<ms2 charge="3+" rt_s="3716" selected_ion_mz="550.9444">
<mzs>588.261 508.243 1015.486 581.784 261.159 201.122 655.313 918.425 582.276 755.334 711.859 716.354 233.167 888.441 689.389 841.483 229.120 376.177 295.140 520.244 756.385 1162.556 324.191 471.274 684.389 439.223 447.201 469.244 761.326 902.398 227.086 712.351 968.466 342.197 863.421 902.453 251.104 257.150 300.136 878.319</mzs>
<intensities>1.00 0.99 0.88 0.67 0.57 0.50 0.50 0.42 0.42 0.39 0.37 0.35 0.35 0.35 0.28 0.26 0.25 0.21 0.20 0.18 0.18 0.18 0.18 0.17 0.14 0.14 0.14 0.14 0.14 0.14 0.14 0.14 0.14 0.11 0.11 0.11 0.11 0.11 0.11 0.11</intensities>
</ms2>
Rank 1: EVLFFPAMKPDDNK (confident, 99%)
Modified residues: none; Error: -0.6 ppm; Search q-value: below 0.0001; Order taken from the database: E1-V2, A7-M8, P10-D11, N13-K14
Marked peaks: [(588.261, "y5"), (508.243, "y9(2+)"), (1015.486, "y9"), (581.784, "y10(2+)"), (261.159, "y2"), (201.122, "a2"), (655.313, "y11(2+)"), (918.425, "y8"), (711.859, "y12(2+)"), (716.354, "y6"), (229.120, "b2"), (376.177, "y3"), (1162.556, "y10"), (324.191, "b3-18"), (342.197, "b3"), (300.136, "int PAM")]

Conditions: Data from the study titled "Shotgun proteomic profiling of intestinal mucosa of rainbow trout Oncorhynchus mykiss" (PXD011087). Sample organism: Oncorhynchus mykiss. The sample: material: posterior intestinal mucosa; treatment: Yersinia ruckeri biotype 2 (A7959-11) bath exposure; time: 3 days post exposure; extract: FASP tryptic digest. The protein sample was treated with trypsin for digestion. Acquired on TripleTOF 5600.